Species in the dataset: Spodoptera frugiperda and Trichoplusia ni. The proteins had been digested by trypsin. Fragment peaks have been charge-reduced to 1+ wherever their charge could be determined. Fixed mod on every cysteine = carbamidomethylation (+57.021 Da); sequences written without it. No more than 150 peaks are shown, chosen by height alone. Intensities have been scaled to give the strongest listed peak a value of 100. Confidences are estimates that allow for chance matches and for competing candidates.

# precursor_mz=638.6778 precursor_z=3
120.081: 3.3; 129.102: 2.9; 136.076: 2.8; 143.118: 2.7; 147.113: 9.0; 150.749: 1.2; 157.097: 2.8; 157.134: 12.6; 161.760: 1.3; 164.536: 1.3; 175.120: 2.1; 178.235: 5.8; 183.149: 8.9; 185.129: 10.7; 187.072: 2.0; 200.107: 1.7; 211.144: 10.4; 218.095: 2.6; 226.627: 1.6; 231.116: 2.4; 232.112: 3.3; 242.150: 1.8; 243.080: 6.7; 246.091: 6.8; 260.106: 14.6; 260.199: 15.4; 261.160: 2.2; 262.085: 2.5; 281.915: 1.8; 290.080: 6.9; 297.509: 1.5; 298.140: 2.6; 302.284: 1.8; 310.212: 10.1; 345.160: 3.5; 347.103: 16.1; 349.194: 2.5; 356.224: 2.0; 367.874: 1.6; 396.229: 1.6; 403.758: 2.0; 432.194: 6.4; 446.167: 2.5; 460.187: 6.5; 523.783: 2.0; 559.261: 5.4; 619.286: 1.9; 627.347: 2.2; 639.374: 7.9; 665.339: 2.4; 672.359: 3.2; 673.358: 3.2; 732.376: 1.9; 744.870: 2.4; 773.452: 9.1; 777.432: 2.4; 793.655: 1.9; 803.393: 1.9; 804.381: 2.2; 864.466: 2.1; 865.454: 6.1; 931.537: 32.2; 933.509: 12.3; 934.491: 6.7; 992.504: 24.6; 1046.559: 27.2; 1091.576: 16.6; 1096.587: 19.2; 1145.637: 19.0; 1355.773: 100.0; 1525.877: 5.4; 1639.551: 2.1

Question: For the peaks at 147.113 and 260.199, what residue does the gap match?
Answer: Here the gap is 113.086, a match for leucine or isoleucine (L/I) with its residue mass of 113.084.

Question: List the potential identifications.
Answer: {"VCEGIPIVLCGNKVDIK": "99%"}

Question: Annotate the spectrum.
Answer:
  1355.773 y12
  1046.559 y9
  1145.637 y10
  347.103 int CEG
  260.199 y2
  260.106 b2
  211.144 int IP
  310.212 int PIV
  773.452 y7
  147.113 y1
  183.149 int IP-CO
  290.080 int CE
  460.187 int CEGI
  1525.877 y14
  559.261 b5
  232.112 a2
  129.102 y1-H2O
  262.085 int CE-CO
  446.167 b4
  523.783 y9++
  187.072 int EG

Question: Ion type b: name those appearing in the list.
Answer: b2, b4 and b5.

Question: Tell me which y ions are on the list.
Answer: y1, y2, y7, y9, y10, y12 and y14.